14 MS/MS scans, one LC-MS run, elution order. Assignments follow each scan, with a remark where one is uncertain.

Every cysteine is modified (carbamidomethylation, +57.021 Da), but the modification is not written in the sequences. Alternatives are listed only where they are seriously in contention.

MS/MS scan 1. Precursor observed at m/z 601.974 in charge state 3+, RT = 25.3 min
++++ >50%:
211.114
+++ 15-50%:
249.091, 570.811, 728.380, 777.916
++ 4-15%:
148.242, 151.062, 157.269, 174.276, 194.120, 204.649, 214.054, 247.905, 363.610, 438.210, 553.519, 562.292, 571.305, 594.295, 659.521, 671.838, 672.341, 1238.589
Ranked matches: {"TM(ox)VINSPQGLREANEK with an M+1 precursor": "90%"}
Fragment matches: 571.305 y10++, 728.380 y13++, 777.916 y14++, 249.091 b2, 671.838 b12++, 562.292 y10-H2O++, 672.341 b12++ 13C

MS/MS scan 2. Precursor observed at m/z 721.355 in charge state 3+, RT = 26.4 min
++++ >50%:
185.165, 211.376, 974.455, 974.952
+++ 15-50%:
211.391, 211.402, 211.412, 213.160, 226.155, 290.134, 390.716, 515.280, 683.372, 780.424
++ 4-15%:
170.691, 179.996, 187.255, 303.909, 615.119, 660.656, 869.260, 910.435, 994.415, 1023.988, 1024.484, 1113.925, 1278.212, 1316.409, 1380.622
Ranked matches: {"IVEAYERSEN(deam)TSPPAPKPSS with an M+2 precursor": "90%"}
Fragment matches: 290.134 y3, 515.280 y5, 683.372 y7, 780.424 y8, 390.716 y8++, 974.455 y18++, 1023.988 y19++, 213.160 b2, 1380.622 b12, 185.165 a2, 226.155 internal-PK, 974.952 y18++ 13C, 1024.484 y19++ 13C

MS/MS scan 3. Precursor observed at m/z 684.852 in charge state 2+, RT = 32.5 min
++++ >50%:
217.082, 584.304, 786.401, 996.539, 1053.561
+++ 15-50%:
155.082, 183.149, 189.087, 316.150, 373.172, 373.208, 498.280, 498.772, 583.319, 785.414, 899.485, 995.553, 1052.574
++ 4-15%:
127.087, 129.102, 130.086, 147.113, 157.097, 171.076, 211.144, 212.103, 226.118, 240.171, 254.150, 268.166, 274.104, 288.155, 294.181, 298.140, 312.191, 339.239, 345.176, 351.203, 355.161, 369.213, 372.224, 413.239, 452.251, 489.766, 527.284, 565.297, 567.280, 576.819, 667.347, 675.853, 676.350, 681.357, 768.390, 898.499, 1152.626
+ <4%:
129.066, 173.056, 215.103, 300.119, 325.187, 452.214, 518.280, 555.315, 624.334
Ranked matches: {"TDVGPITTPNPQ(deam)K": "85%", "TDVGPITTPN(deam)PQK": "15%"}
These differ only in where the modification sits.
Fragment matches (best match): 147.113 y1, 373.208 y3, 584.304 y5, 786.401 y7, 899.485 y8, 996.539 y9, 498.772 y9++, 1053.561 y10, 527.284 y10++, 1152.626 y11, 576.819 y11++, 217.082 b2, 316.150 b3, 373.172 b4, 785.414 b8, 129.102 y1-H2O, 130.086 y1-NH3, 567.280 y5-NH3, 667.347 y6-H2O, 768.390 y7-H2O, 489.766 y9-H2O++, 518.280 y10-H2O++, 298.140 b3-H2O, 355.161 b4-H2O, 452.214 b5-H2O, 565.297 b6-H2O, 189.087 a2, 288.155 a3, 345.176 a4, 675.853 prec-H2O++, 127.087 internal-GP-CO, 155.082 internal-GP, 157.097 internal-VG, 183.149 internal-PI-CO, 211.144 internal-PI, 212.103 internal-PN, 215.103 internal-DV, 254.150 internal-VGP, 268.166 internal-GPI, 294.181 internal-PIT-H2O, 312.191 internal-PIT, 369.213 internal-GPIT, 413.239 internal-PITT, 624.334 internal-PITTPN, 676.350 prec-H2O++ 13C

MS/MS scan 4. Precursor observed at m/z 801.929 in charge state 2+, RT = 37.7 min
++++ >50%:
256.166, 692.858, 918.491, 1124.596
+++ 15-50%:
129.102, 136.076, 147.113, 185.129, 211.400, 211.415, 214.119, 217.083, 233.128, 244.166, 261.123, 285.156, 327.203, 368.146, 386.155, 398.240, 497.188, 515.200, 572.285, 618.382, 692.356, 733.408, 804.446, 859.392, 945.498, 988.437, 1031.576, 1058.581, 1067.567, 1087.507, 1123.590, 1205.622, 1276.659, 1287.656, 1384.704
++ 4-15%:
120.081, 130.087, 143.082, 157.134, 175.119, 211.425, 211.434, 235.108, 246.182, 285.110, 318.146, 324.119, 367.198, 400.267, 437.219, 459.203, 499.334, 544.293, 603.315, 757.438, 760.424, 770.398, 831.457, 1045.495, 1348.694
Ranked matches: {"IAAAAM(ox)INANS(fo)ATIVK": "35%", "IAAAAM(ox)INANSAT(fo)IVK": "25%"}
These differ only in where the modification sits.
Fragment matches (best match): 147.113 y1, 246.182 y2, 760.424 y7, 831.457 y8, 945.498 y9, 1058.581 y10, 1205.622 y11, 603.315 y11++, 1276.659 y12, 185.129 b2, 256.166 b3, 327.203 b4, 398.240 b5, 129.102 y1-H2O, 130.087 y1-NH3, 157.134 a2, 214.119 internal-AAA, 285.156 internal-AAAA

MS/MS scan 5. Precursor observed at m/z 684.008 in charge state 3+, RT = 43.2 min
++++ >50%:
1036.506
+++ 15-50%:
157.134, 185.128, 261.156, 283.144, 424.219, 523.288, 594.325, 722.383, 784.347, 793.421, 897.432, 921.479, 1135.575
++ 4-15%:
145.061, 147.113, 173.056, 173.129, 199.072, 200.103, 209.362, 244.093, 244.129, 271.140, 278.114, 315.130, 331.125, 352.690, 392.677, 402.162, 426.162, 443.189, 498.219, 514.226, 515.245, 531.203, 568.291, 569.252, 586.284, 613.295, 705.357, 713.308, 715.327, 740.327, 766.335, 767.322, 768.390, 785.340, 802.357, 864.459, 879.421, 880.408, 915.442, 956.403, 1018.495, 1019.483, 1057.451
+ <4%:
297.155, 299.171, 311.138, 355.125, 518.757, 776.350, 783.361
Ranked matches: {"ALTDNAQ(deam)SLVN(deam)GAAQAVYNK": "98%"}
Fragment matches: 147.113 y1, 261.156 y2, 424.219 y3, 523.288 y4, 594.325 y5, 722.383 y6, 793.421 y7, 864.459 y8, 921.479 y9, 1036.506 y10, 518.757 y10++, 1135.575 y11, 568.291 y11++, 768.390 y15++, 185.128 b2, 515.245 b5, 586.284 b6, 715.327 b7, 802.357 b8, 915.442 b9, 244.129 y2-NH3, 705.357 y6-NH3, 1019.483 y10-NH3, 498.219 b5-NH3, 569.252 b6-NH3, 784.347 b8-H2O, 897.432 b9-H2O, 157.134 a2, 145.061 internal-N(deam)G-CO, 173.056 internal-N(deam)G, 200.103 internal-AQ, 244.093 internal-N(deam)GA, 271.140 internal-AAQ, 278.114 internal-YN, 299.171 internal-QAV, 315.130 internal-NAQ(deam), 331.125 internal-TDN, 402.162 internal-TDNA

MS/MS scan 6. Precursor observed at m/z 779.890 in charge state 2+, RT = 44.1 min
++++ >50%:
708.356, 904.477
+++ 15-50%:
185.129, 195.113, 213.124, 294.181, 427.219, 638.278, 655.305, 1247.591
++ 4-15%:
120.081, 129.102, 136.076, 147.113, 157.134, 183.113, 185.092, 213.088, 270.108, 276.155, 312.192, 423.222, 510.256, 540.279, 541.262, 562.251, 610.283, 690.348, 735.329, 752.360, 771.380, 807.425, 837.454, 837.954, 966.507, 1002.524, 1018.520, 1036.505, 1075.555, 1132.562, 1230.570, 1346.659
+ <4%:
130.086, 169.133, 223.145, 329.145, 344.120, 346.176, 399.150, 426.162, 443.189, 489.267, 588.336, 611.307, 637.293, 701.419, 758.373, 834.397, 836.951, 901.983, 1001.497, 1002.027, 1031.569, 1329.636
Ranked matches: {"(+26)-VSVDNNPVPTSFEK": "80%"}
Fragment matches: 147.113 y1, 276.155 y2, 423.222 y3, 510.256 y4, 611.307 y5, 708.356 y6, 807.425 y7, 904.477 y8, 1018.520 y9, 1132.562 y10, 1247.591 y11, 1346.659 y12, 213.124 b2, 312.192 b3, 427.219 b4, 541.262 b5, 655.305 b6, 752.360 b7, 129.102 y1-H2O, 130.086 y1-NH3, 690.348 y6-H2O, 1001.497 y9-NH3, 1230.570 y11-NH3, 1329.636 y12-NH3, 195.113 b2-H2O, 294.181 b3-H2O, 637.293 b6-H2O, 638.278 b6-NH3, 735.329 b7-NH3, 834.397 b8-NH3, 185.129 a2, 771.380 prec-NH3++, 329.145 internal-VDN, 344.120 internal-DNN, 443.189 internal-VDNN, 562.251 internal-PTSFE, 120.081 immonium F

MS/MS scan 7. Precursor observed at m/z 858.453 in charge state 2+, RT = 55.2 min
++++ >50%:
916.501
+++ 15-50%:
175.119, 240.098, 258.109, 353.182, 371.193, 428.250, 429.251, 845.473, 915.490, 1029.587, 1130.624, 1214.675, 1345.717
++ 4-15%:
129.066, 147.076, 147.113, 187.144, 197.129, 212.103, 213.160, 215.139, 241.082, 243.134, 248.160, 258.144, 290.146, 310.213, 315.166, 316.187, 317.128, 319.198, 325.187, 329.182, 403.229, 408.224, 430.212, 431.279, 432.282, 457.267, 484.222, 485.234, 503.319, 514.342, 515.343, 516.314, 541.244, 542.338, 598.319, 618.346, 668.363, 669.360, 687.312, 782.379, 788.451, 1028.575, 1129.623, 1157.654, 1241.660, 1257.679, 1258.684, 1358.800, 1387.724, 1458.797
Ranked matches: {"EQLMGQIAGGIN(deam)ALATK": "99%"}
Fragment matches: 147.113 y1, 248.160 y2, 319.198 y3, 432.282 y4, 503.319 y5, 618.346 y6, 788.451 y8, 845.473 y9, 1029.587 y11, 1157.654 y12, 1214.675 y13, 1345.717 y14, 1458.797 y15, 258.109 b2, 371.193 b3, 687.312 b6, 240.098 b2-H2O, 241.082 b2-NH3, 353.182 b3-H2O, 484.222 b4-H2O, 541.244 b5-H2O, 782.379 b7-H2O, 129.066 internal-AG, 317.128 internal-MGQ, 430.212 internal-QLMG

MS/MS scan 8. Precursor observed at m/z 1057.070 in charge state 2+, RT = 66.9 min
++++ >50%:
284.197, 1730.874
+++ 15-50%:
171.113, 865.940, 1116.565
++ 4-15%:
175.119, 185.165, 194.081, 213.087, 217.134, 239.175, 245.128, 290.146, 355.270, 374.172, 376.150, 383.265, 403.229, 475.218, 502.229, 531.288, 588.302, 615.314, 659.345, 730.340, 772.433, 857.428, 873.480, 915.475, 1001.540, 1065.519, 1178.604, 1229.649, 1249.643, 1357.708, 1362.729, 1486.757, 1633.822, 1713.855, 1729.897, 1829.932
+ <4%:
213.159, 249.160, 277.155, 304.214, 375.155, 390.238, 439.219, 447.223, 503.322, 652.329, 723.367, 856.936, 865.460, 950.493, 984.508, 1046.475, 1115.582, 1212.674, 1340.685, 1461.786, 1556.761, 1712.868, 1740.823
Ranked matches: {"AVIVPFEQLN(deam)QTLQQIN(deam)R": "98%"}
Fragment matches: 175.119 y1, 290.146 y2, 403.229 y3, 531.288 y4, 659.345 y5, 772.433 y6, 873.480 y7, 1001.540 y8, 1116.565 y9, 1229.649 y10, 1357.708 y11, 1486.757 y12, 1633.822 y13, 1730.874 y14, 865.940 y14++, 1829.932 y15, 915.475 y15++, 171.113 b2, 284.197 b3, 383.265 b4, 984.508 y8-NH3, 1340.685 y11-NH3, 1712.868 y14-H2O, 1713.855 y14-NH3, 856.936 y14-H2O++, 857.428 y14-NH3++, 355.270 a4, 185.165 internal-VI-CO, 213.159 internal-VI, 217.134 internal-PF-CO, 245.128 internal-PF, 374.172 internal-PFE, 502.229 internal-PFEQ, 615.314 internal-PFEQL, 730.340 internal-PFEQLN(deam)

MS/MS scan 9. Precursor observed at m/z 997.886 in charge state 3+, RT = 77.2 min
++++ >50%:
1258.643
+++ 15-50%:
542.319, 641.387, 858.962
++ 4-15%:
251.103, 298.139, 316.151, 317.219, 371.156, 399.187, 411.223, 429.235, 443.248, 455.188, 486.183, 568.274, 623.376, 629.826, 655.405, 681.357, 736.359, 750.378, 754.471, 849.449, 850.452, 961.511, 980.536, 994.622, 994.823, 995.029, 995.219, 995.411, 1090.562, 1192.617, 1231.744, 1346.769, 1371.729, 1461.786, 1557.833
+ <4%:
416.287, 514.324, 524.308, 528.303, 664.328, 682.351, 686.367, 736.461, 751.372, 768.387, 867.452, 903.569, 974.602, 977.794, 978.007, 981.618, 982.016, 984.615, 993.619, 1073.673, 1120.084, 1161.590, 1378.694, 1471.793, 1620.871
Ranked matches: {"VDTLIVIPNN(deam)QLLSVIPAETPLQEAFR": "45%", "VDTLIVIPN(deam)NQLLSVIPAETPLQEAFR": "30%", "VDTLIVIPNNQ(deam)LLSVIPAETPLQEAFR": "10%"}
Fragment matches (best match): 961.511 y8, 1090.562 y9, 1161.590 y10, 1258.643 y11, 629.826 y11++, 1371.729 y12, 686.367 y12++, 1557.833 y14, 316.151 b3, 429.235 b4, 542.319 b5, 641.387 b6, 754.471 b7, 298.139 b3-H2O, 411.223 b4-H2O, 524.308 b5-H2O, 623.376 b6-H2O, 736.461 b7-H2O, 514.324 a5, 399.187 internal-PAET, 443.248 internal-DTLI, 455.188 internal-PNN(deam)Q, 568.274 internal-PNN(deam)QL, 681.357 internal-PNN(deam)QLL

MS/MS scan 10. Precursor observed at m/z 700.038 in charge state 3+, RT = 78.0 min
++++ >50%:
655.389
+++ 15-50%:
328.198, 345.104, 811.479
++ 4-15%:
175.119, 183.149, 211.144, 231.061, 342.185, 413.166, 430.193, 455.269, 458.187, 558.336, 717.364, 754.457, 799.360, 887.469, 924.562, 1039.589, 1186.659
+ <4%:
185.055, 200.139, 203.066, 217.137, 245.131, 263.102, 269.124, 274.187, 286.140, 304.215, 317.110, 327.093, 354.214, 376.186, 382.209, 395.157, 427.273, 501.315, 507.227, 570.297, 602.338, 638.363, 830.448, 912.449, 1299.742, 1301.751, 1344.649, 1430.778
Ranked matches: {"DN(deam)NIPIMIFDLGVPGNIVR": "90%"}
Fragment matches: 175.119 y1, 274.187 y2, 501.315 y4, 558.336 y5, 655.389 y6, 328.198 y6++, 754.457 y7, 811.479 y8, 924.562 y9, 1039.589 y10, 1186.659 y11, 1299.742 y12, 1430.778 y13, 231.061 b2, 345.104 b3, 458.187 b4, 799.360 b7, 912.449 b8, 1344.649 b12, 638.363 y6-NH3, 327.093 b3-H2O, 203.066 a2, 317.110 a3, 430.193 a4, 183.149 internal-IP-CO, 211.144 internal-IP, 217.137 internal-IM-CO, 245.131 internal-IM, 263.102 internal-FD, 269.124 internal-PGN, 286.140 internal-DLG, 342.185 internal-PIM, 376.186 internal-IFD, 382.209 internal-PGNI, 455.269 internal-IPIM, 507.227 internal-MIFD, 602.338 internal-PIMIF, 717.364 internal-PIMIFD

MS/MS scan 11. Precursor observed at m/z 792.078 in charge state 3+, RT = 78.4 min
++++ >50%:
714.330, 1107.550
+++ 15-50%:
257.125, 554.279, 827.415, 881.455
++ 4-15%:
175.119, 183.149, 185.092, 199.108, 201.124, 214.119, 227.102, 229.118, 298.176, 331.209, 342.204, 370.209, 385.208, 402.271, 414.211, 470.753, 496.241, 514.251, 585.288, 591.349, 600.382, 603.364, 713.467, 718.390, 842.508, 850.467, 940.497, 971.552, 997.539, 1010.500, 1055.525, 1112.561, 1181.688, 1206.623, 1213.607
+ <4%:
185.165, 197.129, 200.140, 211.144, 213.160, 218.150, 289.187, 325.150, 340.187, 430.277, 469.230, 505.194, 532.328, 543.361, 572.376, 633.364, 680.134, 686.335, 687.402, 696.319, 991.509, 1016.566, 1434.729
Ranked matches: {"(+26)-TGLSEAEIIDIVPEYDAIMLR": "85%"}
Fragment matches: 175.119 y1, 532.328 y4, 603.364 y5, 718.390 y6, 881.455 y7, 1010.500 y8, 1107.550 y9, 554.279 y9++, 1206.623 y10, 1434.729 y12, 185.092 b2, 298.176 b3, 385.208 b4, 514.251 b5, 585.288 b6, 714.330 b7, 827.415 b8, 940.497 b9, 1055.525 b10, 496.241 b5-H2O, 696.319 b7-H2O, 686.335 a7, 185.165 internal-IV-CO, 197.129 internal-VP, 199.108 internal-PE-CO, 201.124 internal-LS, 213.160 internal-IV, 227.102 internal-PE, 229.118 internal-ID, 342.204 internal-IID, 505.194 internal-PEYD

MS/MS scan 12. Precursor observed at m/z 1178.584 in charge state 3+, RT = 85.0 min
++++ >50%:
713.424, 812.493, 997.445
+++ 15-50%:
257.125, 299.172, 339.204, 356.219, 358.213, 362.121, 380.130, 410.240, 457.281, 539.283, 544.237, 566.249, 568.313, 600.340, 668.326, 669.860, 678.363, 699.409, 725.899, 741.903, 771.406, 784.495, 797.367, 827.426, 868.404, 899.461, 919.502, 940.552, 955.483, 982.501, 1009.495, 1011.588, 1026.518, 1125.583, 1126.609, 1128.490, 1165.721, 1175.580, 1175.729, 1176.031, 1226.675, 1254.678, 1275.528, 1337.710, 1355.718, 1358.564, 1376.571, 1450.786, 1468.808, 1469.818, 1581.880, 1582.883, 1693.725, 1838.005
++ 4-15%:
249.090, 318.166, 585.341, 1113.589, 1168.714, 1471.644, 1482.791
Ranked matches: {"LLEPFLVQADQTILGQAPAAVAEEEAEMM(ox)TLGE with an M+3 precursor": "85%", "LLEPFLVQADQTILGQAPAAVAEEEAEM(ox)MTLGE with an M+3 precursor": "5%"}
These differ only in where the modification sits.
Fragment matches (best match): 318.166 y3, 566.249 y5, 1693.725 y16, 356.219 b3, 600.340 b5, 713.424 b6, 812.493 b7, 940.552 b8, 1011.588 b9, 1126.609 b10, 1254.678 b11, 1355.718 b12, 1468.808 b13, 1581.880 b14, 1838.005 b17, 1337.710 b12-H2O, 1450.786 b13-H2O, 784.495 a7, 1226.675 a11, 257.125 internal-GQA, 299.172 internal-VQA, 339.204 internal-PAAV, 358.213 internal-PFL, 362.121 internal-MM(ox)T-H2O, 380.130 internal-MM(ox)T, 410.240 internal-PAAVA, 457.281 internal-PFLV, 539.283 internal-PAAVAE, 585.341 internal-PFLVQ, 1469.818 b13 13C, 1582.883 b14 13C

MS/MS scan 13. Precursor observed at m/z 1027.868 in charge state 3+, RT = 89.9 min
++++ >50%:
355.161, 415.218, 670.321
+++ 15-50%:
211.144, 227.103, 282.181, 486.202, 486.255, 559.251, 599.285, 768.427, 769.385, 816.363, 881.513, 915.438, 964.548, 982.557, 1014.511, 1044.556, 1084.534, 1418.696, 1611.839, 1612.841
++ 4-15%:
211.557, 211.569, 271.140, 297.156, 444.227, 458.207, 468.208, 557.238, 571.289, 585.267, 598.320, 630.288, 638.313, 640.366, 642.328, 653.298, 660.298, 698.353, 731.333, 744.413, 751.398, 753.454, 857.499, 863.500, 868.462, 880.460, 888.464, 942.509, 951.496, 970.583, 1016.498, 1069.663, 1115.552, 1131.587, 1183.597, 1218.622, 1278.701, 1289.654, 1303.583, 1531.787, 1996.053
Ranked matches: {"QAAVDLGLLTPAQFDAWVVPEQMIAPIAD with an M+2 precursor": "90%"}
Fragment matches: 415.218 y4, 486.255 y5, 1084.534 y10, 1183.597 y11, 271.140 b3, 598.320 b6, 768.427 b8, 881.513 b9, 982.557 b10, 1278.701 b13, 1611.839 b16, 1996.053 b19, 468.208 b5-NH3, 638.313 b7-NH3, 751.398 b8-NH3, 863.500 b9-H2O, 964.548 b10-H2O, 282.181 internal-IAP, 297.156 internal-PAQ, 355.161 internal-PEQ, 444.227 internal-PAQF, 486.202 internal-PEQM, 559.251 internal-PAQFD, 599.285 internal-PEQMI, 630.288 internal-PAQFDA, 670.321 internal-PEQMIA, 1612.841 b16 13C

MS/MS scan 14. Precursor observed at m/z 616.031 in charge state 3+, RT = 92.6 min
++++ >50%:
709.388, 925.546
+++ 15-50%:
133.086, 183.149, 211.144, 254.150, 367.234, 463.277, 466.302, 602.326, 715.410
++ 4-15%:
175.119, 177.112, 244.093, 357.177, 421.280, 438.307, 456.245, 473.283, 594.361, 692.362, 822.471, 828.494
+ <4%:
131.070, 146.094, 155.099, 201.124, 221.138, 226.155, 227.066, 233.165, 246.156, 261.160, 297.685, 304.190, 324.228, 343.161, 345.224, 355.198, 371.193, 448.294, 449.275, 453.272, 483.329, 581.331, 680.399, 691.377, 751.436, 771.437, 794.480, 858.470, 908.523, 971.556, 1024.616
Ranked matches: {"(+26)-INLVQDLVPILEQVAR": "90%"}
Fragment matches: 175.119 y1, 246.156 y2, 345.224 y3, 473.283 y4, 602.326 y5, 715.410 y6, 828.494 y7, 925.546 y8, 463.277 y8++, 1024.616 y9, 254.150 b2, 367.234 b3, 466.302 b4, 594.361 b5, 709.388 b6, 822.471 b7, 908.523 y8-NH3, 448.294 b4-H2O, 449.275 b4-NH3, 691.377 b6-H2O, 692.362 b6-NH3, 226.155 a2, 438.307 a4, 794.480 a7, 183.149 internal-PI-CO, 211.144 internal-PI, 244.093 internal-QD, 324.228 internal-PIL, 343.161 internal-VQD, 357.177 internal-QDL, 371.193 internal-LEQ, 453.272 internal-PILE, 456.245 internal-LVQD, 581.331 internal-PILEQ, 680.399 internal-PILEQV

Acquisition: The material is from Synechocystis sp. PCC 6803 substr. GT-I. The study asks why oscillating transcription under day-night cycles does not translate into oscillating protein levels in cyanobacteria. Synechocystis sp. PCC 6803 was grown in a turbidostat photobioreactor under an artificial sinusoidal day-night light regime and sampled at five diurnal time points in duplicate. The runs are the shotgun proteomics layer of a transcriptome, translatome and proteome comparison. Conditions of this sample: strain: PCC 6803 substrain GT-I; material: cells; medium: BG-11; setting: turbidostat photobioreactor, artificial day-night light regime, 7% CO2. Digested with trypsin. Spectra from Q Exactive HF, fragmentation method HCD.